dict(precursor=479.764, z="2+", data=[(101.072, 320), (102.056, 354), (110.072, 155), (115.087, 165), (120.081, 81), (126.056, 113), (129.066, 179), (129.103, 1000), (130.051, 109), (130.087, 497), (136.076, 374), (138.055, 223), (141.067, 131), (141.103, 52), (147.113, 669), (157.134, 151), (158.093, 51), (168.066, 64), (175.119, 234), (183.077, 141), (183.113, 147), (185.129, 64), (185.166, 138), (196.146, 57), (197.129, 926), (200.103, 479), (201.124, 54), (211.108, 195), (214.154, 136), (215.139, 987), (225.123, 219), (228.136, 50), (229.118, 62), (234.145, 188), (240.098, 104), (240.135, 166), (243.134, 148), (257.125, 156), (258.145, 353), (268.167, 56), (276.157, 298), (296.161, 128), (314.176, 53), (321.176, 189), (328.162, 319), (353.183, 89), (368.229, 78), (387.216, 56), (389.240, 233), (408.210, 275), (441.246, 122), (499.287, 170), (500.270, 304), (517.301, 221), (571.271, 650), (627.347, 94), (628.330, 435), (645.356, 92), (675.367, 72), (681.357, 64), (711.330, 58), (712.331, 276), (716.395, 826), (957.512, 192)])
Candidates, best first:
- ELAQQIEK [0.99]
Modified residues: none; Elemental formula: C41H71N11O15; Theoretical neutral mass: 957.5131 Da; Bond coverage: 6 of 7; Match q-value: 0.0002; Neutral mass: 957.513 Da; Order not shown by the fragments: E1-L2
Labelled peaks: 101.07 imm Q; 102.06 a1; 129.10 y1-H2O; 130.09 y1-NH3; 147.11 y1; 157.13 internal LA-CO; 185.13 internal LA; 200.10 internal AQ; 215.14 a2; 225.12 b2-H2O; 243.13 b2; 257.13 internal QQ; 258.15 y2-H2O; 276.16 y2; 296.16 b3-H2O; 314.18 b3; 328.16 internal AQQ; 389.24 y3; 441.25 internal LAQQ; 499.29 y4-H2O; 500.27 y4-NH3; 517.30 y4; 627.35 y5-H2O; 628.33 y5-NH3; 645.36 y5; 716.40 y6

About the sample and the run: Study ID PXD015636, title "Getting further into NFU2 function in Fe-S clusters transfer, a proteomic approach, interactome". The sample originates from Arabidopsis thaliana. The sample: material: aerial tissues of seedlings; time: 2 weeks old; extract: anti-GFP co-immunoprecipitation after formaldehyde crosslinking. The digest was prepared with trypsin. Instrument for these spectra: Q Exactive. Fragment m/z values are singly charged equivalents where a charge could be assigned, and as recorded otherwise.